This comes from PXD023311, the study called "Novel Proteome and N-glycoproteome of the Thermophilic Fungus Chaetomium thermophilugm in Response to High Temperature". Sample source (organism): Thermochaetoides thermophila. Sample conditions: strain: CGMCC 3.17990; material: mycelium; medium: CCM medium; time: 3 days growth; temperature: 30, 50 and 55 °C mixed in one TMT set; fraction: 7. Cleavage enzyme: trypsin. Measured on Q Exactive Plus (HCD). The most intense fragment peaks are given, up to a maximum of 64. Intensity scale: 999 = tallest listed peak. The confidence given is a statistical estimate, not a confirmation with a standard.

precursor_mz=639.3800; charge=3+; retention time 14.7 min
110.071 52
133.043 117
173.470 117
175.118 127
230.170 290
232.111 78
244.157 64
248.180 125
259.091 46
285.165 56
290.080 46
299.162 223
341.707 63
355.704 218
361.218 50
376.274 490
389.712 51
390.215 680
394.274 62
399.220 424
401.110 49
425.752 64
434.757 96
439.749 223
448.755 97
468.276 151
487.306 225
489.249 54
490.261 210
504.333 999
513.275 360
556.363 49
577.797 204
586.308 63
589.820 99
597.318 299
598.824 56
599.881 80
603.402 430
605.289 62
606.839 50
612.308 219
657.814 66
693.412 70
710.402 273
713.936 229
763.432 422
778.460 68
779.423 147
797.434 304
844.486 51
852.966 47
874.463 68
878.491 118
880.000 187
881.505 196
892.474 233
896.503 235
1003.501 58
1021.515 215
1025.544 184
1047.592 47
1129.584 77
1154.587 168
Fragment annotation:
* 175.118 = y1
* 230.170 = whole tag
* 361.218 = y3
* 394.274 = b3++
* 490.261 = y4
* 556.363 = b6++
* 599.881 = b7++
* 605.289 = y5
* 713.936 = b9++
* 778.460 = b10++
* 1129.584 = y10
Hits: {"(+229.16)-VTK(+229.16)PVQSIN(+0.98)ESVR": "likely, 65%"}
Observed mass: 1915.118 Da